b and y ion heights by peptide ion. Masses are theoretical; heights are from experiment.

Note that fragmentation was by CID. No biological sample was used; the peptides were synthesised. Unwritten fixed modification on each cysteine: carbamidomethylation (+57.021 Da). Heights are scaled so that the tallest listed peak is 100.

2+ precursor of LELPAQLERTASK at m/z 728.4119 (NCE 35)
1) (234.145;3) y2
2) (243.134;10) b2
3) (305.182;1) y3
4) (346.190;1) y6^2
5) (356.218;3) b3
6) (406.230;2) y4
7) (453.271;1) b4
8) (466.762;2) y8^2
9) (502.280;3) y9^2
10) (524.308;1) b5
11) (550.807;100) y10^2
12) (562.331;10) y5
13) (576.325;1) b10^2
14) (607.349;95) y11^2
15) (611.843;2) b11^2
16) (652.366;3) b6
17) (655.359;3) b12^2
18) (671.870;3) y12^2
19) (691.373;10) y6
20) (765.451;2) b7
21) (804.457;11) y7
22) (894.493;3) b8
23) (932.516;7) y8
24) (1003.553;7) y9
25) (1050.594;4) b9
26) (1100.606;39) y10
27) (1151.642;2) b10
28) (1213.690;4) y11
29) (1222.679;11) b11
30) (1309.711;7) b12
31) (1342.733;1) y12

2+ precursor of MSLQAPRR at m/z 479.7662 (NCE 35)
1) (175.119;57) y1
2) (219.080;20) b2
3) (250.159;7) y4^2
4) (314.188;90) y5^2
5) (331.220;14) y2
6) (332.164;40) b3
7) (370.730;78) y6^2
8) (414.246;100) y7^2
9) (428.273;75) y3
10) (460.222;27) b4
11) (499.310;54) y4
12) (531.260;17) b5
13) (627.369;42) y5
14) (628.312;4) b6
15) (740.453;9) y6
16) (784.413;69) b7
17) (827.485;30) y7

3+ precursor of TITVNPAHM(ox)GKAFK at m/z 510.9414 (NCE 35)
1) (147.113;1) y1
2) (183.113;1) y3^2
3) (215.139;6) b2
4) (247.160;1) y4^2
5) (294.181;1) y2
6) (316.187;1) b3
7) (349.189;1) y6^2
8) (365.218;1) y3
9) (415.255;1) b4
10) (453.237;1) y8^2
11) (493.313;4) y4
12) (501.763;8) y9^2
13) (529.298;1) b5
14) (550.335;1) y5
15) (558.785;3) y10^2
16) (608.319;5) y11^2
17) (619.322;1) b12^2
18) (626.351;1) b6
19) (658.843;100) y12^2
20) (697.370;1) y6
21) (697.388;1) b7
22) (715.385;1) y13^2
23) (834.429;1) y7
24) (834.447;1) b8
25) (905.466;1) y8
26) (1002.519;1) y9
27) (1116.562;1) y10

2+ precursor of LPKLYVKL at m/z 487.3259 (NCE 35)
1) (211.144;4) b2
2) (260.197;8) y2
3) (308.197;1) b5^2
4) (318.210;1) y5^2
5) (339.239;5) b3
6) (357.731;1) b6^2
7) (359.265;3) y3
8) (382.257;45) y6^2
9) (421.779;51) b7^2
10) (430.784;100) y7^2
11) (452.323;6) b4
12) (522.329;9) y4
13) (615.386;5) b5
14) (635.413;13) y5
15) (714.455;41) b6
16) (763.508;14) y6
17) (842.550;5) b7
18) (860.560;11) y7

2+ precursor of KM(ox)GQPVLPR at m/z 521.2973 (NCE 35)
1) (175.119;6) y1
2) (231.112;1) b4^2
3) (272.172;23) y2
4) (276.138;7) b2
5) (291.192;1) y5^2
6) (329.173;1) b6^2
7) (333.159;10) b3
8) (383.732;1) y7^2
9) (385.256;13) y3
10) (434.241;1) b8^2
11) (457.250;11) y8^2
12) (461.218;8) b4
13) (484.324;4) y4
14) (581.377;100) y5
15) (657.339;5) b6
16) (709.436;6) y6
17) (766.457;57) y7
18) (770.423;15) b7
19) (867.476;2) b8
20) (913.492;59) y8